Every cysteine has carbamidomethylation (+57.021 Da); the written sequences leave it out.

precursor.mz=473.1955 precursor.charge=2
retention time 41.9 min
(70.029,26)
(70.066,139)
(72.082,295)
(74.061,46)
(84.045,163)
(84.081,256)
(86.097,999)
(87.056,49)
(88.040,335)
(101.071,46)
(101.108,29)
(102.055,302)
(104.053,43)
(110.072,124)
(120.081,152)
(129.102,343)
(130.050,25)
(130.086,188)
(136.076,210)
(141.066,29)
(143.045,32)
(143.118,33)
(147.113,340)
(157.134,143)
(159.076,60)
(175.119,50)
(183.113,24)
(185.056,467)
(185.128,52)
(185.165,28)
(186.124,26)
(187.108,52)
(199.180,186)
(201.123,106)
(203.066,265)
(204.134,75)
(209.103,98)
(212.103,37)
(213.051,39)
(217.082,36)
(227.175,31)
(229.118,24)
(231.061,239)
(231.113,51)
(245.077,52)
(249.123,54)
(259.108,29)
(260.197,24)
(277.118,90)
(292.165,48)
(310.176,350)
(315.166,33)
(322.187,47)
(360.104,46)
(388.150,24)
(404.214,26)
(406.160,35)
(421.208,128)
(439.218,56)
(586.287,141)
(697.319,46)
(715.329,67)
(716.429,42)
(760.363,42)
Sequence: DDEFEYK
Confidence: 99%
Runners-up: none found
Mods: none
Mass error: +0.1 ppm
Share of listed intensity explained: 50%
Backbone bonds with an ion: 5 of 6
Measured neutral mass: 944.376 Da
Annotated peaks:
  147.113 y1
  310.176 y2
  439.218 y3
  586.287 y4
  715.329 y5
  231.061 b2
  360.104 b3
  129.102 y1-18
  130.086 y1-17
  292.165 y2-18
  421.208 y3-18
  697.319 y5-18
  213.051 b2-18
  88.040 a1
  203.066 a2
  388.150 internal EFE-18
  406.160 internal EFE
  84.045 imm E-18
  84.081 imm K-17
  101.108 imm K
  102.055 imm E
  120.081 imm F
  136.076 imm Y

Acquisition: Proteolysis was carried out with trypsin. Which instrument? Q Exactive.